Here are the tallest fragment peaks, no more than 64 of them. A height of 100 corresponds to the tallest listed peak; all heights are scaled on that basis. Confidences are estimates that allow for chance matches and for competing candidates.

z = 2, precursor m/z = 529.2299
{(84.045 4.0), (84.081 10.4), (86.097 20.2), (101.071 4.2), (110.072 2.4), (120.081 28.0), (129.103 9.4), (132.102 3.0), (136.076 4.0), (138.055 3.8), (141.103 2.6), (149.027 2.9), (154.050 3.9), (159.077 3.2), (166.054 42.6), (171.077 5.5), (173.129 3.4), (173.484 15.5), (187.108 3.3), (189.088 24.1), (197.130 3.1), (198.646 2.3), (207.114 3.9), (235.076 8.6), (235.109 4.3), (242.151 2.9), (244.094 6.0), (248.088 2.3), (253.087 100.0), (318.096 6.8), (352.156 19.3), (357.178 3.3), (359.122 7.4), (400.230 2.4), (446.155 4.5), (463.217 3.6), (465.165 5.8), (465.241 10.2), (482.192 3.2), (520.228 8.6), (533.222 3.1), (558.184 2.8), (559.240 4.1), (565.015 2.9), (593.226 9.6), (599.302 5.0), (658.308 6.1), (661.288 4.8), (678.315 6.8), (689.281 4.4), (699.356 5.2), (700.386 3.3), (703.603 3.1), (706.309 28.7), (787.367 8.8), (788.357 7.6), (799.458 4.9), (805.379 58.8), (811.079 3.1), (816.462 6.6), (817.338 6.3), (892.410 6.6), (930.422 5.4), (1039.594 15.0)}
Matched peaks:
m/z 166.05: y1
m/z 253.09: y2
m/z 352.16: y3
m/z 465.24: y4
m/z 235.11: b2
m/z 465.17: b4
m/z 593.23: b5
m/z 706.31: b6
m/z 805.38: b7
m/z 892.41: b8
m/z 189.09: y2-CH4SO
m/z 235.08: y2-H2O
m/z 689.28: b6-NH3
m/z 787.37: b7-H2O
m/z 788.36: b7-NH3
m/z 207.11: a2
m/z 678.32: a6
m/z 520.23: p-H2O++
m/z 187.11: internal VS
m/z 242.15: internal QL
m/z 244.09: internal DQ
m/z 318.10: internal SDD
m/z 357.18: internal DQL
m/z 359.12: internal DDQ
m/z 446.16: internal SDDQ
m/z 84.05: imm(Q-NH3)
m/z 86.10: imm(L/I)
m/z 101.07: imm(Q)
m/z 120.08: imm(F)
Rank 1: FSDDQLVSM[Oxidation], 0.99
Modified residues: oxidation on M9
Theoretical neutral mass: 1056.4434 Da
Precursor mass error: +1.8 ppm
Intensity explained: 73%
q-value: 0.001
Observed mass: 1056.445 Da

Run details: Sample species: Homo sapiens. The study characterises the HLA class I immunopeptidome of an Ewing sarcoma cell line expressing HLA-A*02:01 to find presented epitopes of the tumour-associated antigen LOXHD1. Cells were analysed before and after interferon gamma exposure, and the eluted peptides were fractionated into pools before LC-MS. The sample: run type: fraction series; strain: SK-N-MC expressing HLA-A*02:01; material: cells; health: Ewing sarcoma; treatment: untreated; extract: HLA class I peptides (bb7.2 immunoprecipitation); fraction: 1. These peptides were analyzed without prior protease digestion. Mass spectrometer: Orbitrap Fusion.